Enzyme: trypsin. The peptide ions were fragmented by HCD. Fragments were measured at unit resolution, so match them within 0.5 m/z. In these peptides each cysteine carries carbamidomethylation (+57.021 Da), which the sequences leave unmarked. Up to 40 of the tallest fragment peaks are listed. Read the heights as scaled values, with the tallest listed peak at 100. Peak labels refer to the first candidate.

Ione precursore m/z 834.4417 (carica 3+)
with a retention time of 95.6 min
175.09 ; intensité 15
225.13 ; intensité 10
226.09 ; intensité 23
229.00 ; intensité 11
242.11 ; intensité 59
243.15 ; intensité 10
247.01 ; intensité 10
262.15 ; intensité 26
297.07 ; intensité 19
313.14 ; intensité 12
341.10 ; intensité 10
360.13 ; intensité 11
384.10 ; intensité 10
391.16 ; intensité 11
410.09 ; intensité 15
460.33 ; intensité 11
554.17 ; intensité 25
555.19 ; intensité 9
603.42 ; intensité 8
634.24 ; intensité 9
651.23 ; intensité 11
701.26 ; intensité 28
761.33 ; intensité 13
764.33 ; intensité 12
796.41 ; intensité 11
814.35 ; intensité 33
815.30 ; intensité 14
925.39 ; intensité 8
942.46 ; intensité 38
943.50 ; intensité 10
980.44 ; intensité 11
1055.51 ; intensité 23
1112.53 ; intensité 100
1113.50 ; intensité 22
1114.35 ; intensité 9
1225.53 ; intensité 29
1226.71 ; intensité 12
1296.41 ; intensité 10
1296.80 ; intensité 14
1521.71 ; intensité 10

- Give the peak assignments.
  175.09 y1 +R
262.15 y2 +S
391.16 y3 +E
554.17 y4 +Y
701.26 y5 +F
814.35 y6 +L
942.46 y7 +Q
1055.51 y8 +L
1112.53 y9 +G
1225.53 y10 +I
1296.80 y11 +A
1521.71 y13 +PQ
761.33 y13^2
242.11 b2 +LQ
341.10 b3 +V
651.23 b5 +FY
764.33 b6 +I
980.44 b8 +ES
603.42 b10^2 +PQ
925.39 y7-NH3
225.13 b2-NH3
634.24 b5-NH3
313.14 a3
555.19 y4 isotope
815.30 y6 isotope
943.50 y7 isotope
1113.50 y9 isotope
1226.71 y10 isotope

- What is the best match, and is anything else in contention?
  LQVFYIESPQAIGLQLFYESR
Chance of being right: 0.99

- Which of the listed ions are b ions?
  b2, b3, b5, b6, b8 and b10.

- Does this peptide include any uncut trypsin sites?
  None present.